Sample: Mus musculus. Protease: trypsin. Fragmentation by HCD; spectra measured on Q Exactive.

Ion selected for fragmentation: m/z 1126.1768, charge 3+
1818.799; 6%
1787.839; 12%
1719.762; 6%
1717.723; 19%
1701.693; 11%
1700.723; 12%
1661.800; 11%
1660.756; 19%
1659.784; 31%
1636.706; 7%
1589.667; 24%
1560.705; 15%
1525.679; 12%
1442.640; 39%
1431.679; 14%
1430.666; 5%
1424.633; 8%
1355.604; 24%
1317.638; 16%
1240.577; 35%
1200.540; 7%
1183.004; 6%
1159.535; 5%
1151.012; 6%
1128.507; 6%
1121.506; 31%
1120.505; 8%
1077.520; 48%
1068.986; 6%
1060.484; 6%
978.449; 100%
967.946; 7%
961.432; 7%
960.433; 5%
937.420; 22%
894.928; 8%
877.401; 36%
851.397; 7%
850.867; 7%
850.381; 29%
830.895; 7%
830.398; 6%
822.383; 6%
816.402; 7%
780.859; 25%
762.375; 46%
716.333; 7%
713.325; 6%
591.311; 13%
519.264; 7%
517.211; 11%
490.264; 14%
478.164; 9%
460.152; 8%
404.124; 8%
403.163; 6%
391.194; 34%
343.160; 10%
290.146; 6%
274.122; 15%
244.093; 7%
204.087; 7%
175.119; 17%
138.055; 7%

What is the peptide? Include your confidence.
IC(cam)ENPVHSPSPVNEVQM(ox)SDYVTDGNTVTDR
Confidence: 99%
Also possible: none close

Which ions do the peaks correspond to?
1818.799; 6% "unassigned"
1787.839; 12% "b16"
1719.762; 6% "unassigned"
1717.723; 19% "y15"
1701.693; 11% "unassigned"
1700.723; 12% "y15-NH3"
1661.800; 11% "unassigned"
1660.756; 19% "unassigned"
1659.784; 31% "b15"
1636.706; 7% "unassigned"
1589.667; 24% "y14"
1560.705; 15% "b14"
1525.679; 12% "y14-CH4SO"
1442.640; 39% "y13"
1431.679; 14% "b13"
1430.666; 5% "y26++"
1424.633; 8% "y13-H2O"
1355.604; 24% "y12"
1317.638; 16% "b12"
1240.577; 35% "y11"
1200.540; 7% "b11-H2O"
1183.004; 6% "unassigned"
1159.535; 5% "unassigned"
1151.012; 6% "unassigned"
1128.507; 6% "y20++"
1121.506; 31% "b10"
1120.505; 8% "p-NH3+++"
1077.520; 48% "y10"
1068.986; 6% "b19++"
1060.484; 6% "y10-NH3"
978.449; 100% "y9"
967.946; 7% "b17++"
961.432; 7% "y9-NH3"
960.433; 5% "y9-H2O"
937.420; 22% "b8"
894.928; 8% "unassigned"
877.401; 36% "y8"
851.397; 7% "unassigned"
850.867; 7% "y15-NH3++"
850.381; 29% "b7"
830.895; 7% "b15++ M+1"
830.398; 6% "b15++"
822.383; 6% "unassigned"
816.402; 7% "unassigned"
780.859; 25% "b14++"
762.375; 46% "y7"
716.333; 7% "b13++"
713.325; 6% "b6"
591.311; 13% "y5"
519.264; 7% "unassigned"
517.211; 11% "b4"
490.264; 14% "y4"
478.164; 9% "internal-QM(ox)SD"
460.152; 8% "unassigned"
404.124; 8% "internal-C(cam)EN"
403.163; 6% "b3"
391.194; 34% "y3"
343.160; 10% "internal-VNE"
290.146; 6% "y2"
274.122; 15% "b2"
244.093; 7% "internal-EN"
204.087; 7% "unassigned"
175.119; 17% "y1"
138.055; 7% "unassigned"

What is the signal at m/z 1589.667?
m/z 1589.667 corresponds to y14, i.e. the last 14 residues (MSDYVTDGNTVTDR), charge 1+.

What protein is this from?
Tissue factor pathway inhibitor (Tfpi, O54819), residues 170 to 199.